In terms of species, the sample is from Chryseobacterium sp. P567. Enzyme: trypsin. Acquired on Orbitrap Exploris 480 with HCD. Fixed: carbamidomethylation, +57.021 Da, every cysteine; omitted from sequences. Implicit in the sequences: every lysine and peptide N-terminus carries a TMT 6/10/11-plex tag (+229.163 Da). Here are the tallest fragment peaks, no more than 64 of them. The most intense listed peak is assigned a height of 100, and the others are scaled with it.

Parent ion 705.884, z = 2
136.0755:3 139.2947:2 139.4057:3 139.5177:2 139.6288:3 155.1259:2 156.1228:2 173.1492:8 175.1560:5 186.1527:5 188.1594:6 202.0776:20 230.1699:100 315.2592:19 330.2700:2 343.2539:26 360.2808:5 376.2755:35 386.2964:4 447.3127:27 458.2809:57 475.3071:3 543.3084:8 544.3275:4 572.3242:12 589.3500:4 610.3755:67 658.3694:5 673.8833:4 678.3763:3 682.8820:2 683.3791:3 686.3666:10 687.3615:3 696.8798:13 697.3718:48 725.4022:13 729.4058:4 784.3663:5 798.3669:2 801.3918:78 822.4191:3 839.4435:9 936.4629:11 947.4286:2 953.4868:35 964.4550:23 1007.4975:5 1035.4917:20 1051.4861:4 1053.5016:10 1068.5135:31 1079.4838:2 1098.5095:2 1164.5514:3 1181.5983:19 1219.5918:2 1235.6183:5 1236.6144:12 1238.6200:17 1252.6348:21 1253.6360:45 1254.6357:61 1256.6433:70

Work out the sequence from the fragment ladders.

The 2+ precursor at m/z 705.884 corresponds to a neutral mass of 1409.753 Da.

In the y series, reading runs from the C-terminus and begins at water plus a proton (19.018):
y1 376.2755: +357.2577 = K(+229.16)
y2 447.3127: +71.0372 = A
y3 610.3755: +163.0628 = Y
y4 725.4022: +115.0267 = D
y5 839.4435: +114.0413 = N
y6 953.4868: +114.0433 = N
y7 1068.5135: +115.0267 = D
From the last y ion to the whole peptide (MH+): 342.25 = L/I with the terminal +229.16

b series from the N-terminal end, starting value H+ (1.007):
b1 343.2539: +342.2466 = L/I with the terminal +229.16
b2 458.2809: +115.0270 = D
b3 572.3242: +114.0433 = N
b4 686.3666: +114.0424 = N
b5 801.3918: +115.0252 = D
b6 964.4550: +163.0632 = Y
b7 1035.4917: +71.0367 = A
The gap from the last b ion to the whole peptide (MH+, less water) is 357.26, which corresponds to K(+229.16)

LDNNDYAK, calculated mass 1409.756 Da, is the peptide that was matched. These steps cannot tell L from I.

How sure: 99%
Fragment assignments: 230.1699 [intact tag] | 801.3918 [b5] | 610.3755 [y3] | 458.2809 [b2] | 697.3718 [precursor-NH3++] | 376.2755 [y1] | 953.4868 [y6] | 1068.5135 [y7] | 447.3127 [y2] | 343.2539 [b1] | 964.4550 [b6] | 1035.4917 [b7] | 315.2592 [a1] | 696.8798 [precursor-H2O++] | 725.4022 [y4] | 572.3242 [b3] | 936.4629 [y6-NH3] | 686.3666 [b4] | 839.4435 [y5] | 784.3663 [b5-NH3] | 658.3694 [a4] | 1007.4975 [a7] | 1051.4861 [y7-NH3] | 544.3275 [a3] | 822.4191 [y5-NH3] | 136.0755 [Y immonium] | 947.4286 [b6-NH3]